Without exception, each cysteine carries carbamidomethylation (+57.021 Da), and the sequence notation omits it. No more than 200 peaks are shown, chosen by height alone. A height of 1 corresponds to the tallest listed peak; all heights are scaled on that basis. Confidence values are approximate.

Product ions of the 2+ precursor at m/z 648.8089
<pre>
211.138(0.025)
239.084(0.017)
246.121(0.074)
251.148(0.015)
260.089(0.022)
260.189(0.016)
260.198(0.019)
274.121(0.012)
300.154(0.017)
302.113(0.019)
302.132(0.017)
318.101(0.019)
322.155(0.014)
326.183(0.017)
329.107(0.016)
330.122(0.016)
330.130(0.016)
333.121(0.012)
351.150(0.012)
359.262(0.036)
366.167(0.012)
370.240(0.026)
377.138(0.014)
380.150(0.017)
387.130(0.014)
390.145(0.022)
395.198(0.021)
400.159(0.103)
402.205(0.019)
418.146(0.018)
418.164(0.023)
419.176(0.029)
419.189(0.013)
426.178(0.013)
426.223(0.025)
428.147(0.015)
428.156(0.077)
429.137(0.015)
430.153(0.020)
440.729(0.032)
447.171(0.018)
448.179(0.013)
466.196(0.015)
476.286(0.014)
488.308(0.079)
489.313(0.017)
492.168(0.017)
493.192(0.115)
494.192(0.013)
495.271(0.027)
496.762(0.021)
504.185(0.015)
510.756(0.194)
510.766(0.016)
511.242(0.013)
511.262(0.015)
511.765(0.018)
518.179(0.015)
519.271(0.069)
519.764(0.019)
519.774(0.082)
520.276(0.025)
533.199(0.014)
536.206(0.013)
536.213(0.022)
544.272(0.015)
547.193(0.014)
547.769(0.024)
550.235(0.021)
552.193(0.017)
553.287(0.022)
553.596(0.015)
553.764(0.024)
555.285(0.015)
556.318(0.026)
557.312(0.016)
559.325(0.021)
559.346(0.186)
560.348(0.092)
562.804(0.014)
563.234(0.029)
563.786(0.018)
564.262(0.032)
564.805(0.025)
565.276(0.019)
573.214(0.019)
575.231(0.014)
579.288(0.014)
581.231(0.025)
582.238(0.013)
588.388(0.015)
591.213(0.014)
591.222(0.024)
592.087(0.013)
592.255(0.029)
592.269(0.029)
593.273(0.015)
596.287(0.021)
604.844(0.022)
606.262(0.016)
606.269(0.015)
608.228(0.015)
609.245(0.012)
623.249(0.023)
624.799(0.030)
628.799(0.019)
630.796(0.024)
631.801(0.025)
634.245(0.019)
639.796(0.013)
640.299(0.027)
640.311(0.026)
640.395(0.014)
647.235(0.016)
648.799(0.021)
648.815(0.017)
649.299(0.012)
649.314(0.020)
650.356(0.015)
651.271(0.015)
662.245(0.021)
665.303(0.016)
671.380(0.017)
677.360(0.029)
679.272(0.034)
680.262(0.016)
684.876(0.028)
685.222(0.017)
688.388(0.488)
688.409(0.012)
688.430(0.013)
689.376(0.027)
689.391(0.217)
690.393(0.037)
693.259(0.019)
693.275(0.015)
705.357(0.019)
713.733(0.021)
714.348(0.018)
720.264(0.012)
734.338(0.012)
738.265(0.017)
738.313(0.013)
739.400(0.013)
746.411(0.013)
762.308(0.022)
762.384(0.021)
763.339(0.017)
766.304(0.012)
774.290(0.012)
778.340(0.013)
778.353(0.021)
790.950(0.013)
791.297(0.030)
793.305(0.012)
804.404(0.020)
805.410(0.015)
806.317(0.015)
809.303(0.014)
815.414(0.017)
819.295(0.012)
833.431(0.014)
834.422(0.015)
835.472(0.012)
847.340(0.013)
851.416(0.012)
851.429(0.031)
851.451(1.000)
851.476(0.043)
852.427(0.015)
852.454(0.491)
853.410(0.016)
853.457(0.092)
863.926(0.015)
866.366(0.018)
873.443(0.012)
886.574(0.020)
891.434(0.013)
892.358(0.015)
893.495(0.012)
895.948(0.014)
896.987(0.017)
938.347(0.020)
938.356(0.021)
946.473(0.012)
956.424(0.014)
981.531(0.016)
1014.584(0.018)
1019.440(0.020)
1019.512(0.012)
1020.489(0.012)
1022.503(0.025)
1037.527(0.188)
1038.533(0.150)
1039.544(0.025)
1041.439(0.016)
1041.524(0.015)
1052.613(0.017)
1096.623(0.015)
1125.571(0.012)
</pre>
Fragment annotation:
y2 +IK: 260.198
y3 +V: 359.262
y4 +E: 488.308
y5 +A: 559.346
y6 +E: 688.388
y7 +Y: 851.451
y7^2: 426.223
y8 +W: 1037.527
y8^2: 519.271
b3 +DGS: 260.089
b6 +WYE: 738.265
b7 +A: 809.303
b8 +E: 938.356
y7-H2O: 833.431
y7-NH3: 834.422
y8-H2O: 1019.512
y8-NH3: 1020.489
y8-NH3^2: 510.756
b4-H2O: 428.156
b5-H2O: 591.222
b6-H2O: 720.264
b7-H2O: 791.297
precursor-H2O^2: 639.796
precursor-NH3^2: 640.299
internal SW-CO: 246.121
internal SW: 274.121
internal AEV: 300.154
internal EAE: 330.130
internal YEAE: 493.192
y4 M+1: 489.313
internal YEAE M+1: 494.192
y8-NH3^2 M+1: 511.262
y8-NH3^2 M+2: 511.765
y8^2 M+1: 519.774
y8^2 M+2: 520.276
y5 M+1: 560.348
y7 M+1: 852.454
y7 M+2: 853.457
y8 M+1: 1038.533
y8 M+2: 1039.544
Best hit: DGSWYEAEVIK, probability 0.99
PTMs: none
Chemical formula: C59H85N13O20
Calculated mass: 1295.6034 Da
Error: -0.1 ppm
Intensity explained: 55%
Cleavages seen: 7 of 10
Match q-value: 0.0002
Source protein: Phospholipase D-like domain-containing protein (NEF87_000212, A0ABY6HNF3)
Protein positions: 206-216
Taxon: Candidatus Lokiarchaeum
Measured neutral mass: 1295.603 Da
Order not fixed by the main ion series: D1-S3, I10-K11

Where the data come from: Sample: Candidatus Lokiarchaeum ossiferum. Mild formaldehyde crosslinking, detergent lysis, anti-Lokiactin or IgG magnetic-bead IP; on-bead LysC/trypsin digestion, C18 StageTips; nanoLC (Aurora C18, 60 min gradient) on timsTOF HT in DDA-PASEF mode; FragPipe label-free quantification. Conditions of this sample: material: formaldehyde-crosslinked cell lysate; treatment: anti-Lokiactin antibody pull-down; extract: immunoprecipitation, on-bead digest. Cleavage enzyme: trypsin. Note that the instrument was timsTOF HT.